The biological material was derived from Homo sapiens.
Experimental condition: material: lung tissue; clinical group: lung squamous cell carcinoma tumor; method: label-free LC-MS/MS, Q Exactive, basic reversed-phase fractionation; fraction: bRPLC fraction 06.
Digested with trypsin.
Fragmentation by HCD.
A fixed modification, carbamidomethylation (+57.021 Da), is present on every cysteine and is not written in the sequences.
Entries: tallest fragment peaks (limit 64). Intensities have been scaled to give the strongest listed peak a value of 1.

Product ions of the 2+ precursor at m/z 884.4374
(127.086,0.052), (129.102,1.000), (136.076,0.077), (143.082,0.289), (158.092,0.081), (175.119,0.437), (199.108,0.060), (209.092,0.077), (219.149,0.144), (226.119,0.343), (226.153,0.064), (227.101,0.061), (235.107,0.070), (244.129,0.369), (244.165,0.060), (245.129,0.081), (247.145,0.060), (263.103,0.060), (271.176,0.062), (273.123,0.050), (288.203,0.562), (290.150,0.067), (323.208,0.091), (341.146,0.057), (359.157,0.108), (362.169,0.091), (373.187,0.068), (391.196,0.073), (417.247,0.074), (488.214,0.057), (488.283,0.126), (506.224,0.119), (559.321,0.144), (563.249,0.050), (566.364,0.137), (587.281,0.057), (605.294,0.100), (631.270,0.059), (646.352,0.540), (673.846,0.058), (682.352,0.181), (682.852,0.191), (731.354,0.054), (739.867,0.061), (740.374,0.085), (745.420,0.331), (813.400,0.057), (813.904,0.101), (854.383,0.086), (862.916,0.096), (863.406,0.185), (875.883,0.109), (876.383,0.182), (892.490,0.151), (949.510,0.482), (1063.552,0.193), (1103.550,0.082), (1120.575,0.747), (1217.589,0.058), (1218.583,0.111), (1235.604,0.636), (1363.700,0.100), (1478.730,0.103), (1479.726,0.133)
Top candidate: (+43.01)-VFDKDGNGFVSAAELR
ID confidence: very high
Mods: carbamylation on the N-terminus
Chemical formula: C77H118N22O26
Theoretical neutral mass: 1766.8588 Da
Backbone bonds with an ion: 15 of 15
From protein: Calmodulin-like protein 3 (CALML3, P27482)
Stretches of unproven order: none
Explained peaks:
(127.086,0.052) [?], (129.102,1.000) [?], (136.076,0.077) [?], (143.082,0.289) [b1+], (158.092,0.081) [y1-NH3+], (175.119,0.437) [y1+], (199.108,0.060) [?], (209.092,0.077) [?], (219.149,0.144) [int. FV-CO], (226.119,0.343) [?], (226.153,0.064) [?], (227.101,0.061) [?], (235.107,0.070) [int. FD-CO], (244.129,0.369) [int. DK], (244.165,0.060) [?], (245.129,0.081) [?], (247.145,0.060) [int. FV], (263.103,0.060) [int. FD], (271.176,0.062) [y2-NH3+], (273.123,0.050) [?], (288.203,0.562) [y2+], (290.150,0.067) [b2+], (323.208,0.091) [?], (341.146,0.057) [?], (359.157,0.108) [int. DKD], (362.169,0.091) [?], (373.187,0.068) [?], (391.196,0.073) [int. FDK], (417.247,0.074) [y3+], (488.214,0.057) [?], (488.283,0.126) [y4+], (506.224,0.119) [int. FDKD], (559.321,0.144) [y5+], (563.249,0.050) [?], (566.364,0.137) [?], (587.281,0.057) [?], (605.294,0.100) [?], (631.270,0.059) [b5-NH3+], (646.352,0.540) [y6+], (673.846,0.058) [?], (682.352,0.181) [y13++], (682.852,0.191) [y13++ M+1], (731.354,0.054) [y14-NH3++], (739.867,0.061) [y14++], (740.374,0.085) [y14++ M+1], (745.420,0.331) [y7+], (813.400,0.057) [y15++], (813.904,0.101) [y15++ M+1], (854.383,0.086) [?], (862.916,0.096) [?], (863.406,0.185) [?], (875.883,0.109) [?], (876.383,0.182) [b8+], (892.490,0.151) [y8+], (949.510,0.482) [y9+], (1063.552,0.193) [y10+], (1103.550,0.082) [y11-NH3+], (1120.575,0.747) [y11+], (1217.589,0.058) [y12-H2O+], (1218.583,0.111) [y12-NH3+], (1235.604,0.636) [y12+], (1363.700,0.100) [y13+], (1478.730,0.103) [y14+], (1479.726,0.133) [y14+ M+1]